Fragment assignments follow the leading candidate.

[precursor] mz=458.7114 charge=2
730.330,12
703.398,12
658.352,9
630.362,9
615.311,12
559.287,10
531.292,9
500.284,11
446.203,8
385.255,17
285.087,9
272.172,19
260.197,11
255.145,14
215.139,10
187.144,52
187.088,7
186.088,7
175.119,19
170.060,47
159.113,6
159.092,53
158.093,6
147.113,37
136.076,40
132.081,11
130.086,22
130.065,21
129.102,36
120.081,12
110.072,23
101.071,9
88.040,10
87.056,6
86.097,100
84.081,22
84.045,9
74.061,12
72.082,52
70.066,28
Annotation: 70.066 immonium P, 86.097 immonium L/I, 88.040 immonium D, 158.093 y1-NH3+, 159.092 immonium W, 175.119 y1+, 255.145 y2-NH3+, 272.172 y2+, 385.255 y3+, 500.284 y4+, 615.311 y5+, 730.330 y6+
Peptide matches:
1. WDDDLPR [confident]
Modified residues: none | Formula: C40H57N11O14 | Matched intensity: 37% | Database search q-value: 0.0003 | Protein match: heme oxygenase (biliverdin-producing) (HO1, I1JW65) | Protein positions: 232-238 | Organism: Glycine max | Precursor neutral mass: 915.408 Da | Order not fixed by the main ion series: none

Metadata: The biological material was derived from Glycine max. Conditions of this sample: material: leaf; setting: growth chamber, vermiculite; time: 28 days after planting. The digest was prepared with trypsin. Measured on Q Exactive HF.